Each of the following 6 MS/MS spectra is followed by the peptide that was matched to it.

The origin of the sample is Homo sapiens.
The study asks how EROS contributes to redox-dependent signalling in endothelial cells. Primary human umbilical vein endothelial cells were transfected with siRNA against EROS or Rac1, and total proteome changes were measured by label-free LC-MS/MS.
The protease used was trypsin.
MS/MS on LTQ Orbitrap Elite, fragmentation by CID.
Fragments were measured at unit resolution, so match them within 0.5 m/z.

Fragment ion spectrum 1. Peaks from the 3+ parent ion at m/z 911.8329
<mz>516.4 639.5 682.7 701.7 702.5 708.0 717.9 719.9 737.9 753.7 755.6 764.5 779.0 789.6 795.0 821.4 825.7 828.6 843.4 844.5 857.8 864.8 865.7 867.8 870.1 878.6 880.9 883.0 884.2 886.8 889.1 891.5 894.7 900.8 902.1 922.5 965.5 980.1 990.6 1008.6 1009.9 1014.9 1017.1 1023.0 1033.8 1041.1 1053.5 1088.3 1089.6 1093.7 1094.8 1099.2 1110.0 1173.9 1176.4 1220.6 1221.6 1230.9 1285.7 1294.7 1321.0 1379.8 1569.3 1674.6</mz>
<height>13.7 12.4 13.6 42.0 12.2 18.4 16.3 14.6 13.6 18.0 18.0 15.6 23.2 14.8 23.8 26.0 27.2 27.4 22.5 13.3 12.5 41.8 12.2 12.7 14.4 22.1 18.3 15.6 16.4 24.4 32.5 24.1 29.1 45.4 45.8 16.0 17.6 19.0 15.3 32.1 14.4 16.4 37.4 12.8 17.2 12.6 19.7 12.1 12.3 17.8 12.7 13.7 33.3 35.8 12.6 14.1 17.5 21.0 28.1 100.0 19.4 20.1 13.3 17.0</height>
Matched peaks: 516.4 [y4] | 701.7 [y6 +GQ] | 864.8 [y7 +Y] | 965.5 [y8 +T] | 1093.7 [y9 +Q] | 880.9 [y14^2+] | 764.5 [b13^2+] | 821.4 [b14^2+ +L] | 1017.1 [b17^2+ +QTY] | 1110.0 [b19^2+ +GQ] | 1173.9 [b20^2+ +Q] | 1294.7 [b22^2+ +LQ] | 755.6 [b13-H2O^2+] | 702.5 [y6 isotope] | 865.7 [y7 isotope] | 1094.8 [y9 isotope]
Rank 1: ISSHIPLIIQFFMLQTYGQQLQK
Chance of being right: 90%
PTMs: none; Intensity explained: 33%; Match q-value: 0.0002; Protein: Interferon-induced GTP-binding protein Mx1 (MX1, P20591); Protein's organism: Homo sapiens

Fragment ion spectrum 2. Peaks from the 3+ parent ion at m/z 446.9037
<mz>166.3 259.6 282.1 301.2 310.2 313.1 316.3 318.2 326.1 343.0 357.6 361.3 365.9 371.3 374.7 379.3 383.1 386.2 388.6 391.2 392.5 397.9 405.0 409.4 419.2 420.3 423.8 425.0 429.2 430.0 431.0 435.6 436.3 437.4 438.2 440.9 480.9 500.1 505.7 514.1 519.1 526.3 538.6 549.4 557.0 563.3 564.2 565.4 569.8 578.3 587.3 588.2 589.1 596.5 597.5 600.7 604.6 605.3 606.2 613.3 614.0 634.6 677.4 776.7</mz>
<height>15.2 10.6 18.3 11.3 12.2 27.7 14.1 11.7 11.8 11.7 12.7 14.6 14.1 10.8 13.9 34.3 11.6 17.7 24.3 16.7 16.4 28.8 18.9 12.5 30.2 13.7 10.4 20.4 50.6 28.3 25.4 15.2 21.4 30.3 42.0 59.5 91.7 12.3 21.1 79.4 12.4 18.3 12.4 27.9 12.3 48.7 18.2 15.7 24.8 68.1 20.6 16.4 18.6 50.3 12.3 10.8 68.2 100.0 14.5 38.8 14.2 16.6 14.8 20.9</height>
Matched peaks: 549.4 [y5] | 437.4 [y8^2+ +PAR] | 480.9 [y9^2+ +S] | 613.3 [y12^2+ +APP] | 379.3 [b4] | 563.3 [b6 +SP] | 361.3 [b4-H2O] | 282.1 [b3 or b6^2+] | 440.9 [precursor-H2O^3+] | 564.2 [b6 isotope]
Rank 1: LAPPSPAREGTDK
Chance of being right: 90%
PTMs: none; Intensity explained: 24%; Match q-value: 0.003; Protein: Liprin-alpha-3 (PPFIA3, O75145); Protein's organism: Homo sapiens

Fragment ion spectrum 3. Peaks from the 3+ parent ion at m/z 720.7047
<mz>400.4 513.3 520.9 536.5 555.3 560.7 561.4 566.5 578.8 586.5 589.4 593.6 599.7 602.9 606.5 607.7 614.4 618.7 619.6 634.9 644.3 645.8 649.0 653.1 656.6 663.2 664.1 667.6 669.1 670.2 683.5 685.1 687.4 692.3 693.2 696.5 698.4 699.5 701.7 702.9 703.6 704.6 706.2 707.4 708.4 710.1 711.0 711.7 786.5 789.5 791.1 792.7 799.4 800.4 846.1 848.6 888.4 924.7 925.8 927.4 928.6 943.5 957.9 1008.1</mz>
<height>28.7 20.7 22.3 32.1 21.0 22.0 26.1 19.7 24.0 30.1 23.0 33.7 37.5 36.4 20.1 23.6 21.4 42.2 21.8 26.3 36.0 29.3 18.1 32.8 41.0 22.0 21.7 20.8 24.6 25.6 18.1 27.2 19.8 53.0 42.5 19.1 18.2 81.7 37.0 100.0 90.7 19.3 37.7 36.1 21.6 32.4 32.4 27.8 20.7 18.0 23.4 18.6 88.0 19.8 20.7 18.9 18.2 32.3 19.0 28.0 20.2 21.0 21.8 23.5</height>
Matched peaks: 799.4 [y7] | 927.4 [y9 +GA] | 520.9 [y10^2+ +I] | 618.7 [y12^2+ +PV] | 692.3 [y13^2+ +F] | 792.7 [y15^2+ +SL] | 924.7 [b8] | 645.8 [b12^2+] | 614.4 [y5-NH3] | 800.4 [y7 isotope] | 925.8 [b8 isotope]
Rank 1: DEQGFSLFPVIGAPAQNEIK
Chance of being right: 90%
PTMs: none; Intensity explained: 19%; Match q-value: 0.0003; Protein: Interleukin-1 receptor-like 1 (IL1RL1, Q01638); Protein's organism: Homo sapiens

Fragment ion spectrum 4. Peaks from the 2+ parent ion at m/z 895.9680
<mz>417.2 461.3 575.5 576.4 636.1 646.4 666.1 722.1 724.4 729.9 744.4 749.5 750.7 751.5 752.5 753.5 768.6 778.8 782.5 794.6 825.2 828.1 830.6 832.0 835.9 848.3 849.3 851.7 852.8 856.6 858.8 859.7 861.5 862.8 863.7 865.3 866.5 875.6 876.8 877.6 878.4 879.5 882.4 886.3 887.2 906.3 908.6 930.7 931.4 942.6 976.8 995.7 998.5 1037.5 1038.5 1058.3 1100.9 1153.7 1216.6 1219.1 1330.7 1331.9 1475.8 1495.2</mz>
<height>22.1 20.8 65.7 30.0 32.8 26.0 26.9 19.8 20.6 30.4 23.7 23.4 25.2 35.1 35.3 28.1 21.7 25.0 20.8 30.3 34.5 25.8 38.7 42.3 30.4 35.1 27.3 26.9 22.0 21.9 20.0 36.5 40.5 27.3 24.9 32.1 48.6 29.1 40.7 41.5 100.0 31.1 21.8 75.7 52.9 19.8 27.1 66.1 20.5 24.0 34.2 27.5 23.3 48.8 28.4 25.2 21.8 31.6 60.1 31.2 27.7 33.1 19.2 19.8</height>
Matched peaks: 575.5 [y5] | 646.4 [y6 +A] | 875.6 [y8 +TQ] | 1330.7 [y12] | 666.1 [y12^2+] | 832.0 [y16^2+] | 461.3 [b5] | 1216.6 [b12] | 576.4 [y5 isotope]
Rank 1: KSTGSPTQETQAPFIAK
Chance of being right: 90%
PTMs: none; Intensity explained: 16%; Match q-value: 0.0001; Protein: Isoform 2 of Zinc finger protein 185 (ZNF185, O15231-2); Protein's organism: Homo sapiens

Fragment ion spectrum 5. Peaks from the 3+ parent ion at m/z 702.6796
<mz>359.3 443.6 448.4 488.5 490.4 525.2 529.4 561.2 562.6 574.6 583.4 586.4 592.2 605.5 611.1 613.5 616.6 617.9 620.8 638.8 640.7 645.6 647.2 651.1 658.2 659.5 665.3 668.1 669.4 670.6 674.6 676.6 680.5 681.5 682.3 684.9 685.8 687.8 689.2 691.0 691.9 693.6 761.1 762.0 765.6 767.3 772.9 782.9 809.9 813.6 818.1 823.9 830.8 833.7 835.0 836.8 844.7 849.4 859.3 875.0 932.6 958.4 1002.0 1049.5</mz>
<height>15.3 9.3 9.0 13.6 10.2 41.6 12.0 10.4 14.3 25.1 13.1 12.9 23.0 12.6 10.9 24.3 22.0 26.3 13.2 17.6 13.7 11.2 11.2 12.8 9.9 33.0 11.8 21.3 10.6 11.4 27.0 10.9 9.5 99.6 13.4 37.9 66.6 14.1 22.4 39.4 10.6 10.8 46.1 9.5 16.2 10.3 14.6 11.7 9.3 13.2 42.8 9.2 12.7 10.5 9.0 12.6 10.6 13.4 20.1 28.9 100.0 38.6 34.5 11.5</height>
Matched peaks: 488.5 [y4] | 844.7 [y7 +DLQ] | 958.4 [y9 +GG] | 529.4 [y10^2+ +V] | 1049.5 [b9] | 525.2 [b9^2+] | 689.2 [b13^2+] | 809.9 [b15^2+ +LQ] | 859.3 [b16^2+ +V]
Rank 1: MVMESGDWLVGGDLQVLEK
Chance of being right: 90%
PTMs: none; Intensity explained: 14%; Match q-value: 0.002; Protein: Bifunctional 3'-phosphoadenosine 5'-phosphosulfate synthase 2 (PAPSS2, O95340); Protein's organism: Homo sapiens

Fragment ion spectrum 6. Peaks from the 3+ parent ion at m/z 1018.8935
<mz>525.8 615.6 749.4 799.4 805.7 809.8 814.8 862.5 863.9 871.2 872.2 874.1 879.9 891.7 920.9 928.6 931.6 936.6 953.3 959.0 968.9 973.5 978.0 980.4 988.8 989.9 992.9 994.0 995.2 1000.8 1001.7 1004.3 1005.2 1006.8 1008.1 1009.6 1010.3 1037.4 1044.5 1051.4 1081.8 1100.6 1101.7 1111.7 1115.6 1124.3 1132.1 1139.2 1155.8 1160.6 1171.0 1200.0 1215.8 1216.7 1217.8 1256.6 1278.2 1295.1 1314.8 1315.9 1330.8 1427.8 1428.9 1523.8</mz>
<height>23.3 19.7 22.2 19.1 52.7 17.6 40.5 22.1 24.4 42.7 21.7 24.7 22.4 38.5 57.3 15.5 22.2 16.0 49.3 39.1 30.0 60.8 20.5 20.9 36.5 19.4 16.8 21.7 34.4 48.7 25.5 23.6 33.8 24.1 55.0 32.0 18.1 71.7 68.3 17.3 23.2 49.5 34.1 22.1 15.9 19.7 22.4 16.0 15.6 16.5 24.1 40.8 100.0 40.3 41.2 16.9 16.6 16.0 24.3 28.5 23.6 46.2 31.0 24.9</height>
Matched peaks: 1100.6 [y10] | 1215.8 [y11 +D] | 1314.8 [y12 +V] | 1427.8 [y13 +I] | 1330.8 [b13] | 871.2 [b17^2+] | 920.9 [b18^2+ +V] | 978.0 [b19^2+ +D] | 973.5 [b10-NH3] | 805.7 [b16-H2O^2+ or y15-H2O^2+] | 814.8 [y15^2+ or b16^2+] | 1101.7 [y10 isotope] | 1428.9 [y13 isotope]
Rank 1: KAMEGTIDGSLINPTVIVDPFQILVAANK
Chance of being right: 90%
PTMs: none; Intensity explained: 29%; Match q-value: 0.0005; Protein: EKC/KEOPS complex subunit TPRKB (TPRKB, Q9Y3C4); Protein's organism: Homo sapiens